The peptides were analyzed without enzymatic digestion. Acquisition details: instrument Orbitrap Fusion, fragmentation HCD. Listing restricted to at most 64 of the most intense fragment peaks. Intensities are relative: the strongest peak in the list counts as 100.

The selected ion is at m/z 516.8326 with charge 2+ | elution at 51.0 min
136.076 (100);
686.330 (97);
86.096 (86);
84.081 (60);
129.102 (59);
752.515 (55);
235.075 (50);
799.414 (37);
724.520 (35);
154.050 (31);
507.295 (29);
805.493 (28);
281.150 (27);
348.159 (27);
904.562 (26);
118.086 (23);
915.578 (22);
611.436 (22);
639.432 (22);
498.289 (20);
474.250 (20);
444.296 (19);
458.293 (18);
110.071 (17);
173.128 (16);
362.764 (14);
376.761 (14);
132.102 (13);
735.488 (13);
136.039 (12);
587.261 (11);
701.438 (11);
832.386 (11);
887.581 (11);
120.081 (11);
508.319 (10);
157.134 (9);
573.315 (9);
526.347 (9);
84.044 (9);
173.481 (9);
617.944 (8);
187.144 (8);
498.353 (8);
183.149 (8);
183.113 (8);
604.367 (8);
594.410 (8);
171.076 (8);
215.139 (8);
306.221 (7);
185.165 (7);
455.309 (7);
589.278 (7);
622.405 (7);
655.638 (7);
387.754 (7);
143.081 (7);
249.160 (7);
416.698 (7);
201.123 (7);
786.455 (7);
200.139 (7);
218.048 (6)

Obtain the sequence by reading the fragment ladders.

Precursor record: m/z 516.8326 | charge 2+ | neutral mass 1031.651 Da.

Series: y; read from: C-terminus; start: water plus a proton (19.018):
y1 118.086: +99.068 = V
y2 281.150: +163.064 = Y
y ion 805.493: +524.343 = a gap, left open
y ion 904.562: +99.069 = V
Remaining mass between the last y ion and MH+: 128.10 = K

b series from the N-terminal end, starting value H+ (1.007):
b ion 455.309: +454.302 = a gap, left open
b ion 526.347: +71.038 = A
b ion 639.432: +113.085 = L/I
b ion 752.515: +113.083 = L/I
b ion 915.578: +163.063 = Y
Subtracting water and the last b ion from MH+: 99.07 = V

From b 455.309, y 805.493 and the neutral mass: 227.14 = a gap that could be A + R, or L/I + N, or Q + V

That gives KV[227.14 Da]ALLYV; these steps do not settle the rest. L is written for L/I.

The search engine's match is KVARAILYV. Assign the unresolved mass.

227.14 Da is AR, whose residues add up to 227.138.
Its calculated mass is 1031.649 Da, and the precursor gives 1031.651.

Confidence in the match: 0.99
What each peak is: 84.08 [immonium K-NH3], 86.10 [immonium L/I], 118.09 [y1], 136.08 [immonium Y], 281.15 [y2], 376.76 [b7^2+], 455.31 [b4], 458.29 [b8^2+], 498.35 [a5], 508.32 [prec-NH3^2+], 526.35 [b5], 611.44 [a6], 622.41 [b6-NH3], 639.43 [b6], 724.52 [a7], 735.49 [b7-NH3], 752.52 [b7], 805.49 [y7], 887.58 [a8], 904.56 [y8], 915.58 [b8]
Probable co-eluting peptide: SM[Oxidation]LPDCPRV/2 at m/z 517.25, with 235.08 [b2], 348.16 [b3], 474.25 [y4], 589.28 [y5], 686.33 [y6], 799.41 [y7]